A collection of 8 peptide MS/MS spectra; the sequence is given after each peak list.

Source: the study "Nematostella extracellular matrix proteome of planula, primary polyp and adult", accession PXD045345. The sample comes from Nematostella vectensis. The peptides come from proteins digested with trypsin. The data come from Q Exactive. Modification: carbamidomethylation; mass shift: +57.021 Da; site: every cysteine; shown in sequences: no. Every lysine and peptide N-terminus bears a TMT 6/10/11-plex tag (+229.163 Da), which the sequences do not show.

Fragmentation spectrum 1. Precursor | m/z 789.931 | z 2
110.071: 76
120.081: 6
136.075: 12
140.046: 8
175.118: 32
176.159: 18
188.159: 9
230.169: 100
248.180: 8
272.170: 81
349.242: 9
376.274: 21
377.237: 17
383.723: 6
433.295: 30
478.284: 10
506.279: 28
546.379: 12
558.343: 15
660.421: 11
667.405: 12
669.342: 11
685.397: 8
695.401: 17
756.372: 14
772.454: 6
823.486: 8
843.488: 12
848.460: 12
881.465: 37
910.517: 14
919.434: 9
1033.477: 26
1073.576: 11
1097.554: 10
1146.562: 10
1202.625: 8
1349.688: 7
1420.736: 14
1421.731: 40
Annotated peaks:
120.081  imm. F
136.075  imm. Y
230.169  whole tag
349.242  a1
376.274  y1
377.237  b1
433.295  y2
478.284  a2
506.279  b2
546.379  y3
660.421  y4
669.342  b3
756.372  b4
823.486  y5
910.517  y6
919.434  b5
1033.477  b6
1073.576  y7
1146.562  b7
1202.625  y8
Rank 1: FEYSYNIGK [0.99]

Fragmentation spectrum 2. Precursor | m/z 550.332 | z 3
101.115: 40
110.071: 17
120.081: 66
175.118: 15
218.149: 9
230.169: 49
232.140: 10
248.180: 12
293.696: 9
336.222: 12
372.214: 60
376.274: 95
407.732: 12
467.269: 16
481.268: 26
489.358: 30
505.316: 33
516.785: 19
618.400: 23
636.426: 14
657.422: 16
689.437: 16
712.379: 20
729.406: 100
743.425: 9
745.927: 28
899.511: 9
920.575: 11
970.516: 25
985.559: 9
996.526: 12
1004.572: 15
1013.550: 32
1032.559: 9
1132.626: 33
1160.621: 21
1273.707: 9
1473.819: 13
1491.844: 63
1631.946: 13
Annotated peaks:
120.081  imm. F
230.169  whole tag
376.274  y1
489.358  y2
636.426  y3
712.379  b4-NH3
729.406  b4
899.511  b6
920.575  y6
985.559  a7
996.526  b7-NH3
1013.550  b7
1132.626  a8
1160.621  b8
1273.707  b9
Rank 1: VREDLGNFIK [0.99]

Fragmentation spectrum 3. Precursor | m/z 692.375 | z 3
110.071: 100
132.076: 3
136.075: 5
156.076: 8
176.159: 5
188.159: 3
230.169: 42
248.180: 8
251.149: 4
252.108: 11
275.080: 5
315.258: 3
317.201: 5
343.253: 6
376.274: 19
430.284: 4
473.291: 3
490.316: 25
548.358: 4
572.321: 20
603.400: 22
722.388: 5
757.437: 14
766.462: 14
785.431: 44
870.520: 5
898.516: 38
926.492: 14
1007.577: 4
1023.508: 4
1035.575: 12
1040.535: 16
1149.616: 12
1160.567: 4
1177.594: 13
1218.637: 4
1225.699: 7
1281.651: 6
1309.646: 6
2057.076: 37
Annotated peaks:
110.071  imm. H
136.075  imm. Y
230.169  whole tag
251.149  internal LH
252.108  internal HN
275.080  internal NC
315.258  a1
343.253  b1
376.274  y1
473.291  y2-NH3
490.316  y2
572.321  b3
603.400  y3
757.437  a5
766.462  y4
785.431  b5
870.520  a6
898.516  b6
926.492  y5
1007.577  a7
1023.508  y6-NH3
1035.575  b7
1040.535  y6
1149.616  b8
1160.567  y7-NH3
1177.594  y7
1281.651  a9
1309.646  b9
Rank 1: INDNVLHNCYLNK [0.99]

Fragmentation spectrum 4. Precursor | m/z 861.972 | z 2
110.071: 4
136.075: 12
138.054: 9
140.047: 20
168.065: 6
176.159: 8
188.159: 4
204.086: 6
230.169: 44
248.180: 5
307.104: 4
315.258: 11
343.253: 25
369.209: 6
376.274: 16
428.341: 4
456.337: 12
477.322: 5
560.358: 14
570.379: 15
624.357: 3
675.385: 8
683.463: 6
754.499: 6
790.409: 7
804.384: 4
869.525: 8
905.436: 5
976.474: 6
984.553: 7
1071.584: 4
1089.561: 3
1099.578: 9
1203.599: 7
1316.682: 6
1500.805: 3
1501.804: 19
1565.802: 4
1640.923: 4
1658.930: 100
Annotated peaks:
230.169  whole tag
315.258  a1
343.253  b1
376.274  y1
428.341  a2
456.337  b2
477.322  y2
560.358  y3-CH4SO
570.379  b3
624.357  y3
675.385  y4-CH4SO
683.463  b4
754.499  b5
790.409  y5-CH4SO
869.525  b6
905.436  y6-CH4SO
976.474  y7-CH4SO
984.553  b7
1071.584  a8
1089.561  y8-CH4SO
1099.578  b8
1203.599  y9-CH4SO
1316.682  y10-CH4SO
Rank 1: LINLADDDM[Oxidation]TK [0.99]

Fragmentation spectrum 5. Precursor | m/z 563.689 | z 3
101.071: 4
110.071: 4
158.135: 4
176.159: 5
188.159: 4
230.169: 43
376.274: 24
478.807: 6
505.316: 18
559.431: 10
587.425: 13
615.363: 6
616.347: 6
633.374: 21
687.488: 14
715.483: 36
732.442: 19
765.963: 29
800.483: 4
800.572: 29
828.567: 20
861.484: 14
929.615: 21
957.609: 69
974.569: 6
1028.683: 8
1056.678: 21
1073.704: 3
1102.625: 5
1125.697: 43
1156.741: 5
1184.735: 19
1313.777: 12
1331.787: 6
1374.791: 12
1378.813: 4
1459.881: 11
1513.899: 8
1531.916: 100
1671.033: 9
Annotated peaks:
101.071  imm. Q
230.169  whole tag
376.274  y1
505.316  y2
559.431  a1
587.425  b1
615.363  y3-H2O
616.347  y3-NH3
633.374  y3
687.488  a2
715.483  b2
732.442  y4
800.572  a3
828.567  b3
861.484  y5
929.615  a4
957.609  b4
974.569  y6
1028.683  a5
1056.678  b5
1102.625  y7
1156.741  a6
1184.735  b6
1313.777  b7
Rank 1: KQIEVQEK [0.99]

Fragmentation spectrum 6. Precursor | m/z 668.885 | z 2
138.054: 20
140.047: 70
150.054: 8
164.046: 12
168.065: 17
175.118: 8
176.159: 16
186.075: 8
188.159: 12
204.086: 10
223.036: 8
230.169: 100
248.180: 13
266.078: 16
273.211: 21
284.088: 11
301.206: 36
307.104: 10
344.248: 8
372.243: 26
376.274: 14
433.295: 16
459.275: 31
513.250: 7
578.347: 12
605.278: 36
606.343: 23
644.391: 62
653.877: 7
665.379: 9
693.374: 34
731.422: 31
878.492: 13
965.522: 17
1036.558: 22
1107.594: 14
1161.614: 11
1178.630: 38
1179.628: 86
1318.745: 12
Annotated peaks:
230.169  whole tag
273.211  a1
301.206  b1
344.248  a2
372.243  b2
376.274  y1
433.295  y2
459.275  b3
578.347  a4
606.343  b4
644.391  y4
665.379  a5
693.374  b5
731.422  y5
878.492  y6
965.522  y7
1036.558  y8
Rank 1: AASFSPNGK [0.99]

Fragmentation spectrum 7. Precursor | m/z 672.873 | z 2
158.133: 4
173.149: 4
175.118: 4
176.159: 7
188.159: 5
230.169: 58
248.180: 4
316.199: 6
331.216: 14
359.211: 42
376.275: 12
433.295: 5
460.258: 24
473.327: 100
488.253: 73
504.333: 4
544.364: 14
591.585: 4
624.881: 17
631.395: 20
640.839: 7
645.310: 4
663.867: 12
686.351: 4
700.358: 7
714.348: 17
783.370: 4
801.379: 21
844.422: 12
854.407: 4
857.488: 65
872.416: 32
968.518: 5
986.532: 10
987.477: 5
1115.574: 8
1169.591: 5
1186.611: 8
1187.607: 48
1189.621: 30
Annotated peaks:
230.169  whole tag
316.199  y4(2+)
331.216  a1
359.211  b1
376.275  y1
460.258  a2
473.327  y2
488.253  b2
544.364  y3
631.395  y4
663.867  precursor-H2O(2+)
686.351  a4
714.348  b4
783.370  b5-H2O
801.379  b5
844.422  a6
854.407  b6-H2O
857.488  y6
872.416  b6
968.518  y7-H2O
986.532  y7
Rank 1: EEPESAPK [0.99]

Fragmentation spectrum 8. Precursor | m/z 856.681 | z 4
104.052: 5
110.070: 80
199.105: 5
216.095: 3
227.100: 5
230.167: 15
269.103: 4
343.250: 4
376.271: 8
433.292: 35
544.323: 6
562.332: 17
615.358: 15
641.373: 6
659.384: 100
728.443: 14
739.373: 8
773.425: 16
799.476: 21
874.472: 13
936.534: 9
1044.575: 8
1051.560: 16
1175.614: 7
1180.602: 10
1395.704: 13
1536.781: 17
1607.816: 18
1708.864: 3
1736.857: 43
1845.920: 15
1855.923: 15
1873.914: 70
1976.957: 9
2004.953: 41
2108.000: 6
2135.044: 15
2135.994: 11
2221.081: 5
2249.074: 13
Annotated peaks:
104.052  imm. M
110.070  imm. H
199.105  internal PE-CO
216.095  internal TN
227.100  internal PE
230.167  whole tag
269.103  internal HM
343.250  b1
376.271  y1
433.292  y2
544.323  y3-H2O
562.332  y3
615.358  b4
641.373  y4-H2O
659.384  y4
728.443  b5
773.425  y5
799.476  b6
874.472  y6
936.534  b7
1044.575  y8
1051.560  b8
1175.614  y9
1180.602  b9
1536.781  b12
1607.816  b13
1708.864  a14
1736.857  b14
1845.920  a15
1873.914  b15
1976.957  a16
2004.953  b16
2108.000  a17
2135.994  b17
2221.081  a18
2249.074  b18
Rank 1: IASNIAHDEGWLAEHMMIMGLTNPEGK [0.99]